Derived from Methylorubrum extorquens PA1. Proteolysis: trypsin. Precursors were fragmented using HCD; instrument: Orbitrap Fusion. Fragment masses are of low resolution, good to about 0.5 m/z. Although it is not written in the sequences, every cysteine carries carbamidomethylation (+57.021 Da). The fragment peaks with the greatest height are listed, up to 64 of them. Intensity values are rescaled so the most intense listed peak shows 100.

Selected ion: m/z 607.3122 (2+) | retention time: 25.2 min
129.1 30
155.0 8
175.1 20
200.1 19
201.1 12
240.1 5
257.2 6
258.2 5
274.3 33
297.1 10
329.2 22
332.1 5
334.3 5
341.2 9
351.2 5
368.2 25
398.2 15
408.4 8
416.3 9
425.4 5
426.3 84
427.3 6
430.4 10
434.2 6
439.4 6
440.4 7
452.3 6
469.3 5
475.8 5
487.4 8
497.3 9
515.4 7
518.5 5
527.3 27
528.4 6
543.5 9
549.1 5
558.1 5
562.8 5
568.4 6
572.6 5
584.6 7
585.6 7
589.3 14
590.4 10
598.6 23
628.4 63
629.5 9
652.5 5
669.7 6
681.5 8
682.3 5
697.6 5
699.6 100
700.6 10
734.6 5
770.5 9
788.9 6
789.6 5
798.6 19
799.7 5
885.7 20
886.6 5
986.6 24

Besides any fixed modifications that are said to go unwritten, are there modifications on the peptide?
None.

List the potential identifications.
AGAESVATTPPGR [high]

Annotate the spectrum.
{"y1": 175.1, "y4": 426.3, "y5": 527.3, "y6": 628.4, "y7": 699.6, "y8": 798.6, "y11++": 543.5, "b2": 129.1, "b3": 200.1, "b5": 416.3, "b6": 515.4, "y4-H2O": 408.4, "y7-H2O": 681.5, "b5-H2O": 398.2, "b6-H2O": 497.3, "b7-H2O": 568.4, "b9-H2O": 770.5, "b4 or y3": 329.2, "y9 or b10": 885.7, "parent-H2O++": 598.6, "y4 isotope": 427.3, "y5 isotope": 528.4, "y6 isotope": 629.5, "y7 isotope": 700.6, "y8 isotope": 799.7}

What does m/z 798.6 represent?
m/z 798.6, ion y8, the last 8 residues (VATTPPGR), charge 1+.

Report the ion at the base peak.
m/z 699.6 = y7; the last 7 residues (ATTPPGR), charge 1+.

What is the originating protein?
YcjX family protein (KEC54_10125, A0AAX3WK01), residues 210 to 222; it is shared, with other genes numbering 2.